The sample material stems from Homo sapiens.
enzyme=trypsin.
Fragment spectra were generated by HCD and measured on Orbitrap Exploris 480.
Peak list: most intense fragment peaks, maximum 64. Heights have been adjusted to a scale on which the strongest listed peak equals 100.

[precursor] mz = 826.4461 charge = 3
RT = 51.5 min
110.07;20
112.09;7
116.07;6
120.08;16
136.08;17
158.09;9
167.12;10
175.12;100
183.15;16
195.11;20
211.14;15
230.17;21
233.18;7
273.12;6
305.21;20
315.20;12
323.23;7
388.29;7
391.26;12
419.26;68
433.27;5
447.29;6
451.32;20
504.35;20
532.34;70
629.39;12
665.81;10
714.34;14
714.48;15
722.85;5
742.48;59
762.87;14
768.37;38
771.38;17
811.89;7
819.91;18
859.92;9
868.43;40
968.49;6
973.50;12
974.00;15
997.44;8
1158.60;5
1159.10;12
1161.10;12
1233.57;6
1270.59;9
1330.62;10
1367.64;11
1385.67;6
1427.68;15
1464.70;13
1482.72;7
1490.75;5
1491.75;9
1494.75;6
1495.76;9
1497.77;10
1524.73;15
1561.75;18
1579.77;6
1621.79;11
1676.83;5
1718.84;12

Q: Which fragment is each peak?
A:
m/z 112.09: Imm-R-NH3
m/z 136.08: Imm-Y
m/z 158.09: y1-NH3
m/z 167.12: int PP-CO
m/z 175.12: y1
m/z 183.15: int LP-CO
m/z 195.11: int PP
m/z 211.14: int LP
m/z 273.12: y2-NH3
m/z 305.21: tag ion
m/z 391.26: a1
m/z 419.26: b1
m/z 504.35: a2
m/z 532.34: b2
m/z 629.39: b3
m/z 665.81: y12-NH3++
m/z 714.34: y13-NH3++
m/z 714.48: a4
m/z 722.85: y13++
m/z 742.48: b4
m/z 762.87: y14-NH3++
m/z 768.37: y6
m/z 771.38: y14++
m/z 819.91: y15++
m/z 859.92: y16-NH3++
m/z 868.43: y16++
m/z 973.50: y18++
m/z 974.00: y18++ iso1
m/z 997.44: y9
m/z 1233.57: y11-NH3
m/z 1330.62: y12-NH3
m/z 1427.68: y13-NH3
m/z 1524.73: y14-NH3
m/z 1621.79: y15-NH3
m/z 1718.84: y16-NH3

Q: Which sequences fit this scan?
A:
  [+304.2071]-NLPLPPPPPPRGGDLMAYDR (99%)

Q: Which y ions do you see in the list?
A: y1, y6, y9, y13, y14, y15, y16 and y18.

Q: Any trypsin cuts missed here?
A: 1 (after R11).